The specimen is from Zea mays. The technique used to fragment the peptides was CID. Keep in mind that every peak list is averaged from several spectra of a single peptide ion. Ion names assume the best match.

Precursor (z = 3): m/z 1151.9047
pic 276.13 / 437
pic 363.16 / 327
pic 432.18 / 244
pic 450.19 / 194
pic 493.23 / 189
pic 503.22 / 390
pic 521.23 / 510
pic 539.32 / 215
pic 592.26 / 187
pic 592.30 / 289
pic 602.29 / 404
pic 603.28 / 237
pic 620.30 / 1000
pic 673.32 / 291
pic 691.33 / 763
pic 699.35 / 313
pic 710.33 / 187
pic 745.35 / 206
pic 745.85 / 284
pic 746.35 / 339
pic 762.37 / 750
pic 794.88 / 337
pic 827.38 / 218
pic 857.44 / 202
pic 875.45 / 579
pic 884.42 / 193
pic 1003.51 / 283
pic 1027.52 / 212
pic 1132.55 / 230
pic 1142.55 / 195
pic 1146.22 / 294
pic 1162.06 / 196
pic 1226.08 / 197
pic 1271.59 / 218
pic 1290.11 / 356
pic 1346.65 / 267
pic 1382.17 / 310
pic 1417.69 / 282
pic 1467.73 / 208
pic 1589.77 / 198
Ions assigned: b2 at 276.13; b3 at 363.16; b4-18 at 432.18; b4 at 450.19; a5 at 493.23; b5-18 at 503.22; b5 at 521.23; y5 at 539.32; a6 at 592.30; b6-18 at 602.29; b6 at 620.30; b7-18 at 673.32; b7 at 691.33; y6 at 699.35; b8 at 762.37; y14(2+) at 794.88; b9-18 at 857.44; b9 at 875.45; b10 at 1003.51; y9 at 1027.52; b11 at 1132.55; y10 at 1142.55; precursor-17(3+) at 1146.22; y22(2+) at 1226.08; y11 at 1271.59; y23(2+) at 1290.11; y24(2+) at 1346.65; y25(2+) at 1382.17; y26(2+) at 1417.69; y30(2+) at 1589.77
Candidate sequences:
* FQSSAVAALQEASEAYLVGLFEDTNLC[Carbamidomethyl]AIHAK (prob. 99%)
Theoretical neutral mass: 3452.6922 Da
Intensity explained: 82%
Stretches of unproven order: F1-Q2, A12-V18, G19-F21, T24-L26, A28-K32